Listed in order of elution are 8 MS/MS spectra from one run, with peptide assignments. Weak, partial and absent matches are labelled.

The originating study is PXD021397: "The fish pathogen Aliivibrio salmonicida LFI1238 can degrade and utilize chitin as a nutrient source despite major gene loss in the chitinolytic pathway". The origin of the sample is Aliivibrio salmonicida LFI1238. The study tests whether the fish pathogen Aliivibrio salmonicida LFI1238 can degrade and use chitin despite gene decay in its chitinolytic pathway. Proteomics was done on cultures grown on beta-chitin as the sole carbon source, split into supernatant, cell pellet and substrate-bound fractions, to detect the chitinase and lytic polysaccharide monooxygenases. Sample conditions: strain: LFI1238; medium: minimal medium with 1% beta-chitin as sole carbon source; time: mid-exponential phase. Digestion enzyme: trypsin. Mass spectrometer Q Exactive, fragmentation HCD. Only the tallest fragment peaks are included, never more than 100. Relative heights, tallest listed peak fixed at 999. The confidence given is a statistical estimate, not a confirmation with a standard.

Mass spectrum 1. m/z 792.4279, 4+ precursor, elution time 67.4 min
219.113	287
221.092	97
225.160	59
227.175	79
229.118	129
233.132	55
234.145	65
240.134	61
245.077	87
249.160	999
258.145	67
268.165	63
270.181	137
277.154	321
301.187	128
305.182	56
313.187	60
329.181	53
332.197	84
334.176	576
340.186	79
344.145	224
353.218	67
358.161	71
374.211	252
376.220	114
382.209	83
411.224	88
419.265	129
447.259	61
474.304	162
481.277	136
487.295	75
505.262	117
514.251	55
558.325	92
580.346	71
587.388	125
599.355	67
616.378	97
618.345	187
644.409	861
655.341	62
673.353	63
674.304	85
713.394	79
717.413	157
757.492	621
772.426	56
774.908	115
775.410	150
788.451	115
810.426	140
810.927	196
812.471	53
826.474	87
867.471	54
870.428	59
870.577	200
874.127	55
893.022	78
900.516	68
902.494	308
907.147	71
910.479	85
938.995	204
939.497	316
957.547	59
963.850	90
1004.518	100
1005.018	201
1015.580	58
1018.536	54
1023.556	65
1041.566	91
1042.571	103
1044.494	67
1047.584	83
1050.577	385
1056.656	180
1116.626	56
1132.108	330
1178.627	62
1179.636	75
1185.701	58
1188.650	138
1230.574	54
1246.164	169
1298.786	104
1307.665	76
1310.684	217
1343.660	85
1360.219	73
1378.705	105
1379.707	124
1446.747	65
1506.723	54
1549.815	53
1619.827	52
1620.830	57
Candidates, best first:
#1 LYGLVEDLYGEESRKDLEWLIGLSLVR picked at isotope +1 (confidence 0.99)
Labelled peaks:
mz,ion
474.30,y4
587.39,y5
644.41,y6
757.49,y7
870.58,y8
1056.66,y9
1185.70,y10
1298.79,y11
893.02,y15²⁺
957.55,y16²⁺
1050.58,y18²⁺
1132.11,y19²⁺
1188.65,y20²⁺
1246.16,y21²⁺
1310.68,y22²⁺
874.13,y22³⁺
1360.22,y23²⁺
907.15,y23³⁺
963.85,y25³⁺
277.15,b2
334.18,b3
447.26,b4
1446.75,b25²⁺
1041.57,y18-H2O²⁺
1179.64,y20-H2O²⁺
249.16,a2
419.27,a4
221.09,int. YG
227.18,int. LI
229.12,int. VE
240.13,int. GLS-H2O
245.08,int. ED
258.15,int. GLS
270.18,int. GLV
344.15,int. VED
358.16,int. EDL

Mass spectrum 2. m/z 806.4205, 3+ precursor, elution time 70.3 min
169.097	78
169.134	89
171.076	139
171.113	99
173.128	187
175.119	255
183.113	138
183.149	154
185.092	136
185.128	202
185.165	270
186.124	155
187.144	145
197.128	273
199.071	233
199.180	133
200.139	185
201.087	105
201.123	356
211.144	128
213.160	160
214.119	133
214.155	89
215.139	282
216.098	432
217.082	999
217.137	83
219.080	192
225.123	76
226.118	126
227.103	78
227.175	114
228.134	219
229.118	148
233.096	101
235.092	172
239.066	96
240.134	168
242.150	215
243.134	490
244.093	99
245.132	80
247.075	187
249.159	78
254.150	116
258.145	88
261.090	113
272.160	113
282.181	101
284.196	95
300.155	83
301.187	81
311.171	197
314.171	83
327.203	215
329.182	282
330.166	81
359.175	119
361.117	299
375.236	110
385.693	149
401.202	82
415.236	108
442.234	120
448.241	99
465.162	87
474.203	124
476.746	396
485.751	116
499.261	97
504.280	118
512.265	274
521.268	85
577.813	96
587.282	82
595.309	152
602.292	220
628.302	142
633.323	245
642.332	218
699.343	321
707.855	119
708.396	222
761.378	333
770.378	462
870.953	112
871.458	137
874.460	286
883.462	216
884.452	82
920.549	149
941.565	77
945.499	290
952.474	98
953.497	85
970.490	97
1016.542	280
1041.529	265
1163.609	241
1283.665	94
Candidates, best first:
#1 AGNKGAEAALSALEMINVLSQIES picked at isotope +1 (confidence 0.99)
Labelled peaks:
mz,ion
235.09,y2
499.26,b6
628.30,b7
699.34,b8
770.38,b9
385.69,b9²⁺
883.46,b10
442.23,b10²⁺
970.49,b11
485.75,b11²⁺
1041.53,b12
521.27,b12²⁺
577.81,b13²⁺
1283.67,b14
642.33,b14²⁺
707.86,b15²⁺
870.95,b18²⁺
217.08,y2-H2O
330.17,y3-H2O
871.46,y8-H2O
952.47,b11-H2O
476.75,b11-H2O²⁺
512.27,b12-H2O²⁺
633.32,b14-H2O²⁺
254.15,int. ALS-H2O
272.16,int. ALS
311.17,int. LSQ-H2O
314.17,int. ALE
327.20,int. INV
329.18,int. LSQ
359.18,int. MIN
401.20,int. SALE

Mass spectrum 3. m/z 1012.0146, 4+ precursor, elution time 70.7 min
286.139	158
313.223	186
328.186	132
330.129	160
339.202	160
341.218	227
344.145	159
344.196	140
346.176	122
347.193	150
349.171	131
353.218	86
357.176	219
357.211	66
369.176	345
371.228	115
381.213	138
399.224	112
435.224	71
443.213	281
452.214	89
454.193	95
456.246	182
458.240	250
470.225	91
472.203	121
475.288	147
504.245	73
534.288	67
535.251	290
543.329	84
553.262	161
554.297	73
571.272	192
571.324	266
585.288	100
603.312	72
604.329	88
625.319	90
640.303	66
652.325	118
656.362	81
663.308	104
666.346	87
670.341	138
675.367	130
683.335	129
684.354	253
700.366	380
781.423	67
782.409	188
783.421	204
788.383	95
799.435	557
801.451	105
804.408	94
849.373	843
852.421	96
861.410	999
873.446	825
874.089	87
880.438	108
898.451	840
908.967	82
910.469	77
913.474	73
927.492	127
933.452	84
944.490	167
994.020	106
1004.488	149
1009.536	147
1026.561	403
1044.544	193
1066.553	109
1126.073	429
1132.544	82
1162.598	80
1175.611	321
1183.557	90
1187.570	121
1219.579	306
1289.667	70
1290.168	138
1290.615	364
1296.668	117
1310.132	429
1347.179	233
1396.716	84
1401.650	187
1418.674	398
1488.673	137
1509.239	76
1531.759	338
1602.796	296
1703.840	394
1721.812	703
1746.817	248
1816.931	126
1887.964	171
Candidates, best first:
#1 NIPVFNLEVPTSLPGVDTSILDPRDTYTDPLQWDSK picked at isotope +2 (confidence 0.85)
Labelled peaks:
mz,ion
349.17,y3
535.25,y4
663.31,y5
873.45,y7
1721.81,y14
861.41,y14²⁺
1183.56,y20²⁺
1310.13,y23²⁺
1509.24,y27²⁺
571.32,b5
927.49,b8
1026.56,b9
554.30,b5-NH3
781.42,b7-NH3
910.47,b8-NH3
1009.54,b9-NH3
543.33,a5
286.14,int. PTS
339.20,int. PLQ
344.20,int. PVF
357.18,int. NLE
369.18,int. PGVD
399.22,int. PTSL
456.25,int. NLEV
458.24,int. PVFN
470.23,int. PGVDT
504.25,int. FNLE
700.37,int. PVFNLE

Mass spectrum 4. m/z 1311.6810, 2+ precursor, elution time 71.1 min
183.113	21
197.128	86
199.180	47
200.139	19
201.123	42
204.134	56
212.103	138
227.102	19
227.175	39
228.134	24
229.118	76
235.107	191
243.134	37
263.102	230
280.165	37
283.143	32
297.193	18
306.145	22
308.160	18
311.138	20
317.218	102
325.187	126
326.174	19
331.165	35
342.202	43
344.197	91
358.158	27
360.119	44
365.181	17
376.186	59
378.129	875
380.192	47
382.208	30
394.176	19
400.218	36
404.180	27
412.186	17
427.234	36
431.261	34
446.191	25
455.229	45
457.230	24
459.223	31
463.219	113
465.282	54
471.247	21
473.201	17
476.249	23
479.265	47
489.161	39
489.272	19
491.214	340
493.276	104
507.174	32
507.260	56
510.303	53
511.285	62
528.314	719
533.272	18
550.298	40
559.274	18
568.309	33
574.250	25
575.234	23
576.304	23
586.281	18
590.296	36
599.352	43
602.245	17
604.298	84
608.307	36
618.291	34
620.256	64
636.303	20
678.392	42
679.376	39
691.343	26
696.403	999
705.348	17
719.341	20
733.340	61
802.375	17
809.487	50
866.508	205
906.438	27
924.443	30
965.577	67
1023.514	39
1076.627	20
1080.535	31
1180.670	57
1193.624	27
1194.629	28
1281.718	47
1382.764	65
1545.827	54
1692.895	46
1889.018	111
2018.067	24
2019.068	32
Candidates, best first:
#1 DFDLIEPVFYTTSQVGIPAPNLGK picked at isotope +1 (confidence 0.99)
Labelled peaks:
mz,ion
204.13,y2
317.22,y3
431.26,y4
528.31,y5
599.35,y6
696.40,y7
809.49,y8
866.51,y9
965.58,y10
1180.67,y12
1281.72,y13
1382.76,y14
1545.83,y15
1692.90,y16
1889.02,y18
2018.07,y19
263.10,b2
378.13,b3
491.21,b4
604.30,b5
733.34,b6
511.29,y5-NH3
679.38,y7-NH3
360.12,b3-H2O
473.20,b4-H2O
586.28,b5-H2O
235.11,a2
463.22,a4
576.30,a5
705.35,a6
197.13,int. PV
199.18,int. LI-CO
200.14,int. QV-CO
201.12,int. DL-CO
212.10,int. PN
227.10,int. EP
227.18,int. LI
228.13,int. QV
229.12,int. DL
243.13,int. IE
283.14,int. FY-CO
308.16,int. EPV-H2O
311.14,int. FY
325.19,int. PNL
326.17,int. EPV
342.20,int. DLI
344.20,int. PVF
376.19,int. FDL
380.19,int. PAPN
382.21,int. PNLG
394.18,int. FYT-H2O
412.19,int. FYT
471.25,int. DLIE
489.27,int. FDLI
493.28,int. PAPNL
507.26,int. PVFY
550.30,int. PAPNLG
608.31,int. PVFYT
2019.07,y19+i

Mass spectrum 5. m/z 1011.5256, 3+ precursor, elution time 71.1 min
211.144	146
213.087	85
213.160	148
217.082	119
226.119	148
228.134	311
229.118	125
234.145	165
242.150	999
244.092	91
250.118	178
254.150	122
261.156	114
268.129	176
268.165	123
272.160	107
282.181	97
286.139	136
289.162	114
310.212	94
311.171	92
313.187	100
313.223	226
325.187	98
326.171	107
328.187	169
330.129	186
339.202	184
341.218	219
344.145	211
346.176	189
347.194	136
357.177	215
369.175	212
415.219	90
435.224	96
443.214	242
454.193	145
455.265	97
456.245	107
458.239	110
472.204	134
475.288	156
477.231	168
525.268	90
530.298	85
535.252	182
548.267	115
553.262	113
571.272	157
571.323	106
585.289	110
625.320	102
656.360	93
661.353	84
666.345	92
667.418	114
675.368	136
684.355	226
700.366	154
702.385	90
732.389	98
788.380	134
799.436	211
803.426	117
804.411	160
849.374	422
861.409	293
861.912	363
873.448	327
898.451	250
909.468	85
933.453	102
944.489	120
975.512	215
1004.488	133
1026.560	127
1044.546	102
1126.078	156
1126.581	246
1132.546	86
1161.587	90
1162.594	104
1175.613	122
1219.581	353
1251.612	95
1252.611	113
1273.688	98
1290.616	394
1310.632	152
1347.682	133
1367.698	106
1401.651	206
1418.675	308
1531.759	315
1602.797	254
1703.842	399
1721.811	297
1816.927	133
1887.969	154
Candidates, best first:
#1 LPPFLVDNGGVNSGFMIAQVTAAALASENK picked at isotope +1 (confidence 0.90)
Labelled peaks:
mz,ion
261.16,y2
477.23,y4
548.27,y5
661.35,y6
732.39,y7
803.43,y8
975.51,y10
211.14,b2
455.27,b4
667.42,b6
1367.70,b14

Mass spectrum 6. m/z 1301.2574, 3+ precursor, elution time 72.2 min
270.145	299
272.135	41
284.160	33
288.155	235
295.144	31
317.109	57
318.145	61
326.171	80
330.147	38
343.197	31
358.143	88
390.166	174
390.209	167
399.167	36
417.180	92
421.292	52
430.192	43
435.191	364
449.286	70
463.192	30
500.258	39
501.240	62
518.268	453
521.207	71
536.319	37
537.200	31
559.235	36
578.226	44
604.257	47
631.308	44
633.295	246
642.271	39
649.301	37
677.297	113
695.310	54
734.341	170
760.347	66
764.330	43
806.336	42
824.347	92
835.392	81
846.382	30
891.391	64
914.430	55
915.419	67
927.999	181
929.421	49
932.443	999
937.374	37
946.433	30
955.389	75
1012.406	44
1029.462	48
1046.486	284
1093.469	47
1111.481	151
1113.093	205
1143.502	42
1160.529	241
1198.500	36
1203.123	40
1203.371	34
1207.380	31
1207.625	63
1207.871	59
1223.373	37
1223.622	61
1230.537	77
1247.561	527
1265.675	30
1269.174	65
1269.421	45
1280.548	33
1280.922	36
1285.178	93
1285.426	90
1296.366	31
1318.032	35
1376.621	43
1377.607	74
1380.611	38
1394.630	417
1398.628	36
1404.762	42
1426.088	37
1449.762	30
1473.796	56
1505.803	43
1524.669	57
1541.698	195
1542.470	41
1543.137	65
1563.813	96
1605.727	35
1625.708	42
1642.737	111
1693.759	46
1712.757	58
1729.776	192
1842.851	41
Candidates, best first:
#1 SSLM[+15.9949]PYEMGVSSIN[+0.9840]SDLETLSTFFSNNPTTDQTNR picked at isotope +1 (confidence 0.65)
#2 SSLM[+15.9949]PYEMGVSSINSDLETLSTFFSNNPTTDQTNR picked at isotope +2 (confidence 0.25)
Labelled peaks (first sequence):
mz,ion
390.21,y3
518.27,y4
633.30,y5
734.34,y6
835.39,y7
932.44,y8
1046.49,y9
1160.53,y10
1247.56,y11
1394.63,y12
1541.70,y13
1642.74,y14
1729.78,y15
1842.85,y16
288.16,b3
435.19,b4
695.31,b6
824.35,b7
955.39,b8
1012.41,b9
1111.48,b10
1398.63,b13
272.14,y2-NH3
500.26,y4-H2O
501.24,y4-NH3
914.43,y8-H2O
915.42,y8-NH3
1029.46,y9-NH3
1143.50,y10-NH3
1230.54,y11-NH3
1376.62,y12-H2O
1377.61,y12-NH3
1524.67,y13-NH3
1625.71,y14-NH3
1712.76,y15-NH3
270.15,b3-H2O
417.18,b4-H2O
631.31,b6-CH4SO
677.30,b6-H2O
760.35,b7-CH4SO
806.34,b7-H2O
891.39,b8-CH4SO
937.37,b8-H2O
1093.47,b10-H2O
1380.61,b13-H2O
295.14,int. FF
390.17,int. PYE
463.19,int. FSNN
521.21,int. PYEM
537.20,int. M[+15.9949]PYE
578.23,int. PYEMG

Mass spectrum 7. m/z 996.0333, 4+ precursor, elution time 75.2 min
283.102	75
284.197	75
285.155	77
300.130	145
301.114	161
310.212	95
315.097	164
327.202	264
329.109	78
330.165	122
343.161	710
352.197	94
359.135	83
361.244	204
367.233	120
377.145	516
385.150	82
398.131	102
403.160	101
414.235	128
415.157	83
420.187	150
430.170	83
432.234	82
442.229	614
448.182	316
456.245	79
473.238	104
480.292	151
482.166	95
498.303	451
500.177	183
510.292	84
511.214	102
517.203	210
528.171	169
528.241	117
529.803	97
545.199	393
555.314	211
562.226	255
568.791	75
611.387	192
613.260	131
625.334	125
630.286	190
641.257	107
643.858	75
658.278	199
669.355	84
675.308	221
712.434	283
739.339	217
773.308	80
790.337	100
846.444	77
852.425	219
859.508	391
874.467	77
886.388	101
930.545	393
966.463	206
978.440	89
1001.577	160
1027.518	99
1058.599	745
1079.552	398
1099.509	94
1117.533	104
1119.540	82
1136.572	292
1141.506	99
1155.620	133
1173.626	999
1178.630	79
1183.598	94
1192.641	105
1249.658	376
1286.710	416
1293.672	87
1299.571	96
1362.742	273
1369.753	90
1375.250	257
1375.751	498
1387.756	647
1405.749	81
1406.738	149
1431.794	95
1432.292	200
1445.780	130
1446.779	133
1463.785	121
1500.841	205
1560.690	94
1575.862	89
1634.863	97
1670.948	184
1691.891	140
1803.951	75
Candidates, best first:
#1 FDNANIDINVLPLFDHEINIGLITLDGAAFTLHTLK picked at isotope +3 (confidence 0.75)
#2 FDNANIDIN[+0.9840]VLPLFDHEINIGLITLDGAAFTLHTLK picked at isotope +2 (confidence 0.20)
Labelled peaks (first sequence):
mz,ion
361.24,y3
498.30,y4
611.39,y5
712.43,y6
859.51,y7
930.55,y8
1001.58,y9
1058.60,y10
529.80,y10²⁺
1173.63,y11
1286.71,y12
643.86,y12²⁺
1387.76,y13
1500.84,y14
1670.95,y16
1375.25,y25²⁺
1431.79,y26²⁺
377.15,b3
448.18,b4
562.23,b5
675.31,b6
790.34,b7
480.29,y4-H2O
1155.62,y11-H2O
1369.75,y13-H2O
359.14,b3-H2O
430.17,b4-H2O
545.20,b5-NH3
658.28,b6-NH3
773.31,b7-NH3
886.39,b8-NH3
1099.51,b10-NH3
420.19,a4
284.20,int. IGL
285.16,int. NIG
300.13,int. NAN
301.11,int. DNA
310.21,int. VLP
327.20,int. INV
330.17,int. TLD
343.16,int. NID
352.20,int. TLH
415.16,int. DNAN
442.23,int. DINV
456.25,int. NIDI
473.24,int. PLFD
739.34,int. PLFDHE
1375.75,y25²⁺+i
1432.29,y26²⁺+i

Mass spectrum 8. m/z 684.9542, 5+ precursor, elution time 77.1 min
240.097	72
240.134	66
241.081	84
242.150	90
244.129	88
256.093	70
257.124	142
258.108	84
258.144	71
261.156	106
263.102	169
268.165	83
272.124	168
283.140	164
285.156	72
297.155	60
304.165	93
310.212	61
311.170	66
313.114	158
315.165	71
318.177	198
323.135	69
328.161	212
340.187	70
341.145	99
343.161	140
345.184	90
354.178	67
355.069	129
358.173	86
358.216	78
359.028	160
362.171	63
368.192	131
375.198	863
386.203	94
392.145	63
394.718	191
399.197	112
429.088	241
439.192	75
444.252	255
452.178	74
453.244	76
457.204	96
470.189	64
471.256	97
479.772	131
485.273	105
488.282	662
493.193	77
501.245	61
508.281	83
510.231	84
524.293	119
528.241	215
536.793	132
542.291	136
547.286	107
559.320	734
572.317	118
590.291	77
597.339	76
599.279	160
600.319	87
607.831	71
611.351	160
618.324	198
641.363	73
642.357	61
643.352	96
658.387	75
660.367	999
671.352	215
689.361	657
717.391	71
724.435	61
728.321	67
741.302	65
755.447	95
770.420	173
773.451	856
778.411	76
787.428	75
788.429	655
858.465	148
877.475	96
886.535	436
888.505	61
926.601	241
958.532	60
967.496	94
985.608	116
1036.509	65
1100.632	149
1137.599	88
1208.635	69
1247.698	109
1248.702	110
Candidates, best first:
#1 FGVTAAAAVVAGGAAAEAAEEQTEFDVILTAIGGNK picked at isotope +1 (confidence 0.90)
Labelled peaks:
mz,ion
261.16,y2
318.18,y3
375.20,y4
488.28,y5
559.32,y6
660.37,y7
773.45,y8
886.54,y9
985.61,y10
1100.63,y11
1247.70,y12
304.17,b3
547.29,b6
618.32,b7
689.36,b8
788.43,b9
958.53,b11
244.13,y2-NH3
358.17,y4-NH3
471.26,y5-NH3
542.29,y6-NH3
642.36,y7-H2O
755.45,y8-H2O
600.32,b7-H2O
671.35,b8-H2O
770.42,b9-H2O
240.10,int. EQ-H2O
240.13,int. GVT-H2O
242.15,int. AAV
257.12,int. AGGA
258.11,int. EQ
258.14,int. GVT
263.10,int. FD
272.12,int. AAE
285.16,int. AAAA
315.17,int. TAAA
343.16,int. AAAE
362.17,int. FDV
392.15,int. EFD
493.19,int. TEFD
1248.70,y12+i